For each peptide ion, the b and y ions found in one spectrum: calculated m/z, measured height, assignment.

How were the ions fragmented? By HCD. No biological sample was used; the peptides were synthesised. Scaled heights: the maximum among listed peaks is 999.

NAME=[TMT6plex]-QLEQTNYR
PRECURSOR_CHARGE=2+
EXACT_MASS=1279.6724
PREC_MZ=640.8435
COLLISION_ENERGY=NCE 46
|| Mass || Abundance || assignment ||
|| 175.119 || 659 || y_1 ||
|| 338.182 || 160 || y_2 ||
|| 358.229 || 999 || b_1 ||
|| 452.225 || 100 || y_3 ||
|| 471.313 || 549 || b_2 ||
|| 553.273 || 90 || y_4 ||
|| 600.355 || 699 || b_3 ||
|| 681.331 || 170 || y_5 ||
|| 728.414 || 270 || b_4 ||
|| 810.374 || 70 || y_6 ||
|| 829.462 || 50 || b_5 ||
|| 923.458 || 100 || y_7 ||
|| 943.505 || 50 || b_6 ||

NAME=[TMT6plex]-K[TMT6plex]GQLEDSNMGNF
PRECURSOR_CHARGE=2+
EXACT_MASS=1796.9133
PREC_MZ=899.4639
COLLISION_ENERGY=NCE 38
|| Mass || Abundance || assignment ||
|| 166.086 || 50 || y_1 ||
|| 280.129 || 50 || y_2 ||
|| 337.151 || 10 || y_3 ||
|| 565.335 || 999 || b_6++ ||
|| 587.428 || 130 || b_1 ||
|| 608.851 || 300 || b_7++ ||
|| 644.450 || 50 || b_2 ||
|| 665.872 || 679 || b_8++ ||
|| 731.392 || 80 || b_9++ ||
|| 759.903 || 90 || b_10++ ||
|| 772.508 || 100 || b_3 ||
|| 816.924 || 40 || b_11++ ||
|| 885.592 || 40 || b_4 ||
|| 1014.635 || 40 || b_5 ||
|| 1129.662 || 100 || b_6 ||
|| 1216.694 || 20 || b_7 ||
|| 1330.737 || 70 || b_8 ||

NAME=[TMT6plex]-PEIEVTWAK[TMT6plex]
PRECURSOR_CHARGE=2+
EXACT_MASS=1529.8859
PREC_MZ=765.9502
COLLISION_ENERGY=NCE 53
|| Mass || Abundance || assignment ||
|| 327.223 || 30 || b_1 ||
|| 376.276 || 200 || y_1 ||
|| 447.313 || 130 || y_2 ||
|| 456.266 || 999 || b_2 ||
|| 569.350 || 230 || b_3 ||
|| 633.392 || 30 || y_3 ||
|| 698.392 || 310 || b_4 ||
|| 734.440 || 20 || y_4 ||
|| 797.461 || 40 || b_5 ||
|| 898.508 || 10 || b_6 ||

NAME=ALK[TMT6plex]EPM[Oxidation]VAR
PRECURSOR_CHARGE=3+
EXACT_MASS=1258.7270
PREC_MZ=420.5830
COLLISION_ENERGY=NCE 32
|| Mass || Abundance || assignment ||
|| 175.119 || 811 || y_1 ||
|| 185.128 || 283 || b_2 ||
|| 246.156 || 226 || y_2 ||
|| 271.697 || 132 || b_3++ ||
|| 295.160 || 735 || y_5++ ||
|| 345.224 || 396 || y_3 ||
|| 458.262 || 57 || b_6++ ||
|| 492.260 || 283 || y_4 ||
|| 538.310 || 434 || y_7++ ||
|| 542.386 || 999 || b_3 ||
|| 589.313 || 923 || y_5 ||
|| 594.852 || 75 || y_8++ ||
|| 671.429 || 452 || b_4 ||
|| 718.355 || 113 || y_6 ||

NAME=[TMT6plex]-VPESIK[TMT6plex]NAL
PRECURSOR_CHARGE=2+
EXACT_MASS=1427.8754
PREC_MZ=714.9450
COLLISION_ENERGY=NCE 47
|| Mass || Abundance || assignment ||
|| 329.239 || 999 || b_1 ||
|| 426.291 || 30 || b_2 ||
|| 555.334 || 90 || b_3 ||
|| 556.858 || 10 || b_6++ ||
|| 642.366 || 120 || b_4 ||
|| 674.440 || 210 || y_4 ||
|| 755.450 || 30 || b_5 ||
|| 787.524 || 30 || y_5 ||
|| 874.556 || 60 || y_6 ||
|| 1003.599 || 30 || y_7 ||
|| 1100.651 || 110 || y_8 ||

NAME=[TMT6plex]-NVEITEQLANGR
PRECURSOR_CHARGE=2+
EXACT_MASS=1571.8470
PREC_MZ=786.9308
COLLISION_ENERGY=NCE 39
|| Mass || Abundance || assignment ||
|| 175.119 || 320 || y_1 ||
|| 232.140 || 130 || y_2 ||
|| 344.213 || 999 || b_1 ||
|| 346.183 || 90 || y_3 ||
|| 417.220 || 180 || y_4 ||
|| 443.282 || 420 || b_2 ||
|| 530.305 || 110 || y_5 ||
|| 572.324 || 979 || b_3 ||
|| 658.363 || 390 || y_6 ||
|| 685.408 || 490 || b_4 ||
|| 786.456 || 420 || b_5 ||
|| 888.453 || 300 || y_8 ||
|| 915.498 || 320 || b_6 ||
|| 1001.537 || 330 || y_9 ||
|| 1043.557 || 360 || b_7 ||
|| 1130.580 || 320 || y_10 ||
|| 1156.641 || 110 || b_8 ||
|| 1227.678 || 50 || b_9 ||
|| 1229.648 || 270 || y_11 ||
|| 1341.721 || 20 || b_10 ||